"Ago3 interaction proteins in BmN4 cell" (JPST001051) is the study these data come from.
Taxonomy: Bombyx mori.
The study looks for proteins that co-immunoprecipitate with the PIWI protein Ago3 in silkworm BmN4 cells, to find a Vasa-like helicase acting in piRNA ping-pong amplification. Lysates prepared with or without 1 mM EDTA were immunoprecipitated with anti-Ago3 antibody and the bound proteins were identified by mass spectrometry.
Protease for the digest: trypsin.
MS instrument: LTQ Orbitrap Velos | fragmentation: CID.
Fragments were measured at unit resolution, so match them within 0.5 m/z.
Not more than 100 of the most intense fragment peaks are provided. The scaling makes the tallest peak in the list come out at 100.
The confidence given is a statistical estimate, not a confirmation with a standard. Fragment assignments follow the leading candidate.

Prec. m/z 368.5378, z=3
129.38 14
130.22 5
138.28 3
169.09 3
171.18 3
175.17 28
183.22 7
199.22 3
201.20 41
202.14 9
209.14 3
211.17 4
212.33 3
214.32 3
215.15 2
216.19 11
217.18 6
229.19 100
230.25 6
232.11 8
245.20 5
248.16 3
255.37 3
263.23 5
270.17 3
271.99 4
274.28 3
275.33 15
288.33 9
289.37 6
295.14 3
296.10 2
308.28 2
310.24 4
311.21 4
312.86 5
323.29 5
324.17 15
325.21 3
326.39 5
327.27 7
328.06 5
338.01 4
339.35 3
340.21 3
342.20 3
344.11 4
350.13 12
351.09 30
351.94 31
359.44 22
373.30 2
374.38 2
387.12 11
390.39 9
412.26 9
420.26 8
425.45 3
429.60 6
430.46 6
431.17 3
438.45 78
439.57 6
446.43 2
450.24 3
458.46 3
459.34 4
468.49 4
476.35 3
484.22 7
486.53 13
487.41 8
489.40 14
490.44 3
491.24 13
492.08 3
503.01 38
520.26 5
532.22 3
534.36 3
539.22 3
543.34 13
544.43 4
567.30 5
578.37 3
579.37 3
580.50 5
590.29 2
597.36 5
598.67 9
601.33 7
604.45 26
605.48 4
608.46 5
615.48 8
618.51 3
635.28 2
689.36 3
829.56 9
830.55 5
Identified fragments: 275.33 = y2 | 390.39 = y3 | 489.40 = y4 | 618.51 = y5 | 359.44 = y6 2+ | 438.45 = y8 2+ | 503.01 = y9 2+ | 229.19 = b2 | 615.48 = b6 | 829.56 = b8 | 201.20 = a2 | 490.44 = y4 isotope | 830.55 = b8 isotope
Suggested sequence: VEGTVEVDKK
Certainty: confident
Close rivals: none
PTMs: none; Elemental formula: C47H82N12O18; Calculated monoisotopic mass: 1102.5870 Da; Precursor error: +4.1 ppm; Bond coverage: 7 of 9; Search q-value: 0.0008; Residues the ladder does not order: G3-T4